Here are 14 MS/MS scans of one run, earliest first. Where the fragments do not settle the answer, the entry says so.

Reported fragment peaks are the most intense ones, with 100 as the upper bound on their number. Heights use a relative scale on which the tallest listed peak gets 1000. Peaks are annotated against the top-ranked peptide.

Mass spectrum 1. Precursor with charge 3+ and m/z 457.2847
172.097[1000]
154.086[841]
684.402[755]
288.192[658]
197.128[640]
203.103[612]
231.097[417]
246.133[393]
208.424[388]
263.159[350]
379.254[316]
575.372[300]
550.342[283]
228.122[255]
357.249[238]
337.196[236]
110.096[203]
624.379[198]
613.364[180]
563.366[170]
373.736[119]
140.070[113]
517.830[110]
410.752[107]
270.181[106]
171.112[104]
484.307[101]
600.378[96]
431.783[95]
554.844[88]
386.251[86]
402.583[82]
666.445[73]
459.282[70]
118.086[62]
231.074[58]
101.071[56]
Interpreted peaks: nothing assigned
Interpretation: not identified

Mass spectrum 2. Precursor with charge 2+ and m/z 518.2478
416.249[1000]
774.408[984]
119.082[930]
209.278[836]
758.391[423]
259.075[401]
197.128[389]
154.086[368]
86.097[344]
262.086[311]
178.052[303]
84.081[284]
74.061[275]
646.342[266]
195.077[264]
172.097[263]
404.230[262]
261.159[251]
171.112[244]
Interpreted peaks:
ion	m/z
y4+	404.230
y6+	646.342
y7+	774.408
b2+	262.086
a1+	74.061
imm L/I	86.097
Interpretation: TC[Carbamidomethyl]QELGATR, probability 70%; else none of these, probability 30%

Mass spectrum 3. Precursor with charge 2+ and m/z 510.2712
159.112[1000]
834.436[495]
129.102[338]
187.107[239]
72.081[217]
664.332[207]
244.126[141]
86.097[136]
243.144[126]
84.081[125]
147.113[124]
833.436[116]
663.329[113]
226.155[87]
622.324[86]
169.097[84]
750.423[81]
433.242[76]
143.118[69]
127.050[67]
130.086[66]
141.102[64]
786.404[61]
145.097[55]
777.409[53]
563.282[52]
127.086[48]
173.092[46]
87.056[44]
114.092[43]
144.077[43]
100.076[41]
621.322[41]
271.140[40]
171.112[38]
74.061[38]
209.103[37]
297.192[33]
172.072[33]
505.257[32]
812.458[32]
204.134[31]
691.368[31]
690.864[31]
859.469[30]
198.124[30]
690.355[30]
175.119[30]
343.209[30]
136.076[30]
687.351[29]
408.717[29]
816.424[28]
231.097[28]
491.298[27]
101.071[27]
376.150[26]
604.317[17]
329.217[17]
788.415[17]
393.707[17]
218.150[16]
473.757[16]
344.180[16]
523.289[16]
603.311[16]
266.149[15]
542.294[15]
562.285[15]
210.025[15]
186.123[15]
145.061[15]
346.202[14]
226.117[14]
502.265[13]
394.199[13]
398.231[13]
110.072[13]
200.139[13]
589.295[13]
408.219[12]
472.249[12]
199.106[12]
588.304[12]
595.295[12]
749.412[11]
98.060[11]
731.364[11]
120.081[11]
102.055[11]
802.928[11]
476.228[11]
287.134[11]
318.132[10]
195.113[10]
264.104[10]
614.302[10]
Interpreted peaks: nothing assigned
Interpretation: none found

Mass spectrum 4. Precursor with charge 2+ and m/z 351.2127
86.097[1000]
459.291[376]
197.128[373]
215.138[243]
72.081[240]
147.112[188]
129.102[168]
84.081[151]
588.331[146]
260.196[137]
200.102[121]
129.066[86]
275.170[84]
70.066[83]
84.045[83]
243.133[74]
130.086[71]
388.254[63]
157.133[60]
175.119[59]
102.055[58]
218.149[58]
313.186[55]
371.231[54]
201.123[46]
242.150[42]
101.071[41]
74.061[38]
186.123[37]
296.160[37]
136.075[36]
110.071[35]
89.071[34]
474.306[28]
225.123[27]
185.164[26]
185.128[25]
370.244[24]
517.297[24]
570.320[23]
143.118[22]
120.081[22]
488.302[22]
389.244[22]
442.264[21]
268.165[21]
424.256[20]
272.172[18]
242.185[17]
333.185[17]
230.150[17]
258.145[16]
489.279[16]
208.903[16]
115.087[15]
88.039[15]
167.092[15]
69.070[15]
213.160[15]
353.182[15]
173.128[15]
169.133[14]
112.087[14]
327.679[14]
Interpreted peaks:
ion	m/z
y1+	147.112
y2+	218.149
y3+	275.170
y4+	388.254
y5+	459.291
y5++	230.150
y6+	588.331
b2+	243.133
y1-H2O+	129.102
y1-NH3+	130.086
y2-NH3+	201.123
y3-NH3+	258.145
y4-H2O+	370.244
y4-NH3+	371.231
y5-NH3+	442.264
y6-H2O+	570.320
b2-H2O+	225.123
b3-H2O+	296.160
a2+	215.138
GA-CO internal	101.071
GA internal	129.066
AL-CO internal	157.133
AL internal	185.128
ALG internal	242.150
ALGA internal	313.186
imm E-H2O	84.045
imm K-NH3	84.081
imm L/I	86.097
imm E	102.055
Interpretation: LEALGAK, probability 98%
Theoretical neutral mass: 700.4119 Da; Precursor error: -1.6 ppm; Share of listed intensity explained: 67%; Cleavages seen: 6 of 6; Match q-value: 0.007

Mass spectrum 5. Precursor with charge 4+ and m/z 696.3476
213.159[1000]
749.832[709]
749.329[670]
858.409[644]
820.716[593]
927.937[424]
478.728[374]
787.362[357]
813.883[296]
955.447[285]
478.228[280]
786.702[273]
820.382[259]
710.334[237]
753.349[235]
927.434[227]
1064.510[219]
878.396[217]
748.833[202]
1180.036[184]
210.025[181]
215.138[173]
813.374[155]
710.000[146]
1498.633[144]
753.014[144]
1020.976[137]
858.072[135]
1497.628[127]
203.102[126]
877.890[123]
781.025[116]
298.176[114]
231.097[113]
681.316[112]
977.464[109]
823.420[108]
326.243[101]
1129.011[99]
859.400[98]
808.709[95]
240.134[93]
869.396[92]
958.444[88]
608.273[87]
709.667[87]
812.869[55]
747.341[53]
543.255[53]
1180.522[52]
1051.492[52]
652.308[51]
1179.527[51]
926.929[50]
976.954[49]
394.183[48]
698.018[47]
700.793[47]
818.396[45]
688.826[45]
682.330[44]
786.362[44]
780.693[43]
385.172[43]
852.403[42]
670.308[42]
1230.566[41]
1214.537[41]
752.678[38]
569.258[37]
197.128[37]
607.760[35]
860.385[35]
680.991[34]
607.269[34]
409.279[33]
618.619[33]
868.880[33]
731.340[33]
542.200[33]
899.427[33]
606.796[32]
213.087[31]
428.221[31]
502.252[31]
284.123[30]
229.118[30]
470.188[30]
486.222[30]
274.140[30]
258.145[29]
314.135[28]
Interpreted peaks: nothing assigned
Interpretation: no confident match

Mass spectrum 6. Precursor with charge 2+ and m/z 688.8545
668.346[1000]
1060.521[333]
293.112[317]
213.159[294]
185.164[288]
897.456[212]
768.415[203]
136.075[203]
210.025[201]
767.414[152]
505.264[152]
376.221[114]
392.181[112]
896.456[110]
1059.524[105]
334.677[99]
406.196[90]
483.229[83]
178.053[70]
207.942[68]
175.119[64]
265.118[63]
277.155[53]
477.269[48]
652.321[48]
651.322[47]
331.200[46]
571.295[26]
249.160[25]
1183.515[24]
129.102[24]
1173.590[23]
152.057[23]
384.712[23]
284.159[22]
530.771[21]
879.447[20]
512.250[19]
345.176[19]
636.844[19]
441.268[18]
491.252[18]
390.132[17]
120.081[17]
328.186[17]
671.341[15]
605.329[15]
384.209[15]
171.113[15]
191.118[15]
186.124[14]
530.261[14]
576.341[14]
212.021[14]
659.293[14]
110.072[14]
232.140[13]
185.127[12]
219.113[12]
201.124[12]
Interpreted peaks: nothing assigned
Interpretation: unidentified

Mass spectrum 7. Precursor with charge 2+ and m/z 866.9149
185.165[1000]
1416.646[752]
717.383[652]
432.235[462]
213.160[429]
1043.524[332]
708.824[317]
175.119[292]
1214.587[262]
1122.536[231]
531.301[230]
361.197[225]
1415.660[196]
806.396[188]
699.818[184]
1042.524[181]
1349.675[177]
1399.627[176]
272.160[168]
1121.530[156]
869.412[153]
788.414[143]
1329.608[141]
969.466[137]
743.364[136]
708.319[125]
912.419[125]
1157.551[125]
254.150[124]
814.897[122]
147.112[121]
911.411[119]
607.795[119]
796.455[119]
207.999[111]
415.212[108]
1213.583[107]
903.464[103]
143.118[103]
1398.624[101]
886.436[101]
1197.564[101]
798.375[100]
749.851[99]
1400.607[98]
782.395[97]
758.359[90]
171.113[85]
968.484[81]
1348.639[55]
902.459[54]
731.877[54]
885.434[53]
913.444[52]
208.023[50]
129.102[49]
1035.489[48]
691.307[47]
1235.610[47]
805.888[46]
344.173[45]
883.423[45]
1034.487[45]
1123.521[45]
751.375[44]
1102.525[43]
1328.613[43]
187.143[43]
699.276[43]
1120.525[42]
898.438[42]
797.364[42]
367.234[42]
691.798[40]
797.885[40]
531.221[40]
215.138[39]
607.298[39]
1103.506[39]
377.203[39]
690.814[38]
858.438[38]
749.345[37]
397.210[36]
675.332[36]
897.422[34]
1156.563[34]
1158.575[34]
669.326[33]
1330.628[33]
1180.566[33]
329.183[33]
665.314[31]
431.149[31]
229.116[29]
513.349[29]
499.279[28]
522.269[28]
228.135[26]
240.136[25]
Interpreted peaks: nothing assigned
Interpretation: unassigned

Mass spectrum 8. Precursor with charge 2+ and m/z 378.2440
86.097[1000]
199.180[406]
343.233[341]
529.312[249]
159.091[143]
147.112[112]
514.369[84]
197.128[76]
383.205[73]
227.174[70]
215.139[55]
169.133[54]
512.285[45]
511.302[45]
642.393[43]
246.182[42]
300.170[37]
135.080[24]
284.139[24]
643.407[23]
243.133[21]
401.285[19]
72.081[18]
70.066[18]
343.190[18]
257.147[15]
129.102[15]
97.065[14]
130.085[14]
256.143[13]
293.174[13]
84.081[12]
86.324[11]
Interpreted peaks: nothing assigned
Interpretation: unknown

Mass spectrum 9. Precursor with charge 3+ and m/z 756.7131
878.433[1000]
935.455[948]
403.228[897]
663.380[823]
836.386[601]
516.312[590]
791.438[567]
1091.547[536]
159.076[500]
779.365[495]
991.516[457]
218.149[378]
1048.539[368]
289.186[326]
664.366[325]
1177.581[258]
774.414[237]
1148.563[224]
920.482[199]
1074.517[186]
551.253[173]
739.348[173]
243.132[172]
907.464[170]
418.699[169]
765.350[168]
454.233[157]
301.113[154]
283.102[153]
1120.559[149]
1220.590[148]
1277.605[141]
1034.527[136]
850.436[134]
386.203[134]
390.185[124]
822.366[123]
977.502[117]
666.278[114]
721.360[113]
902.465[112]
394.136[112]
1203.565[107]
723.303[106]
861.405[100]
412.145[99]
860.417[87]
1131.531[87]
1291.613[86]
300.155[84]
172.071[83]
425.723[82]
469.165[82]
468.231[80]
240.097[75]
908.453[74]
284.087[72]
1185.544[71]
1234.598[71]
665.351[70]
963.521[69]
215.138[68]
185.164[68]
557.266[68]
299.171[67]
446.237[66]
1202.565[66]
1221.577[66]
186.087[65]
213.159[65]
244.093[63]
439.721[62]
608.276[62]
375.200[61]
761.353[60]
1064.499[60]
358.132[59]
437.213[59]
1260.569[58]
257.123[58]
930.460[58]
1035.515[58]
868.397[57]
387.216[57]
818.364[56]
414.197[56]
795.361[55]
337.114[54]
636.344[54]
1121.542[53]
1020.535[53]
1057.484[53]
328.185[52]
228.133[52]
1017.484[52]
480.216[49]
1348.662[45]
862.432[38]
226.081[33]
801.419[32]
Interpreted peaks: nothing assigned
Interpretation: unknown

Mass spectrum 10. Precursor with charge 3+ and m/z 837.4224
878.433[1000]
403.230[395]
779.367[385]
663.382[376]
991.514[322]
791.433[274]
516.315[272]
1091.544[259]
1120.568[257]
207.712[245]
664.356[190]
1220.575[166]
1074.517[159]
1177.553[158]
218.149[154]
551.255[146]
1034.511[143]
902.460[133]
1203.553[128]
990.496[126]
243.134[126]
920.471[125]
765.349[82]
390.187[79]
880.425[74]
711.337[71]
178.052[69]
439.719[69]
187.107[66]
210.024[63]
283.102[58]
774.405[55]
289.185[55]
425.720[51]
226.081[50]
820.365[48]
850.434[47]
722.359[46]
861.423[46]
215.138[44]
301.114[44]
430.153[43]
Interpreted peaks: nothing assigned
Interpretation: unknown

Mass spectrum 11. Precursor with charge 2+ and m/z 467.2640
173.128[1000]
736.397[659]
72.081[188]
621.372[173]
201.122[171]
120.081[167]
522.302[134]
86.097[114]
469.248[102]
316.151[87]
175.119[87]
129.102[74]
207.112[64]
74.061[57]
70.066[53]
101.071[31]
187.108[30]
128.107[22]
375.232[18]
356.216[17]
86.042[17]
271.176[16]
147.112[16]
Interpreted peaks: nothing assigned
Interpretation: none found

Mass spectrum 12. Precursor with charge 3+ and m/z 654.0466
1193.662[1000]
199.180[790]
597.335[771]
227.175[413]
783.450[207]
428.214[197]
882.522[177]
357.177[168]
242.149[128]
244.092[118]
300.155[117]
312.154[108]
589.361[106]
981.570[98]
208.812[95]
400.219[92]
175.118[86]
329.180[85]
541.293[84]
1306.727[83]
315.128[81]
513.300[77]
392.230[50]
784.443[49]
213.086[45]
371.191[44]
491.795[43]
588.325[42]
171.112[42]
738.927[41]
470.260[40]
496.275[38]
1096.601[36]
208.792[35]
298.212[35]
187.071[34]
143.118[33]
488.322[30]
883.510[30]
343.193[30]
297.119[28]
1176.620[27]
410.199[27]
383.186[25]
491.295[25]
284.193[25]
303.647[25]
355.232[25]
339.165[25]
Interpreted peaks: nothing assigned
Interpretation: unknown

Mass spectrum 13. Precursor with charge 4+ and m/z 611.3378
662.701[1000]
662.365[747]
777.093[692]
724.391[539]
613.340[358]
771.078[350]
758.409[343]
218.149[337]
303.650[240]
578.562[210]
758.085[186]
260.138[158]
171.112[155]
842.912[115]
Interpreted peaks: nothing assigned
Interpretation: unassigned

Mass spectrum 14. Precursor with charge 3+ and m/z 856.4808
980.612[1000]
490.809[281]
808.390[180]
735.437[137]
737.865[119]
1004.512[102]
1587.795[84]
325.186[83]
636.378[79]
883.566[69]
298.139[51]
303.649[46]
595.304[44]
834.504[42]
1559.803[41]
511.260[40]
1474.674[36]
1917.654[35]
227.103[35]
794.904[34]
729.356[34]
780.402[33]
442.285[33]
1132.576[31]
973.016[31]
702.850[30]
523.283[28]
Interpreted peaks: nothing assigned
Interpretation: unassigned

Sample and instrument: The biological source of the sample is Amycolatopsis mediterranei S699. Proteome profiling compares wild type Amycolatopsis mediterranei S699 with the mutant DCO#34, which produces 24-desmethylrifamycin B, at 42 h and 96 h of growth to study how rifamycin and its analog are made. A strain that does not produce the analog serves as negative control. The sample: material: cells. Digest: trypsin. Instrument: Q Exactive.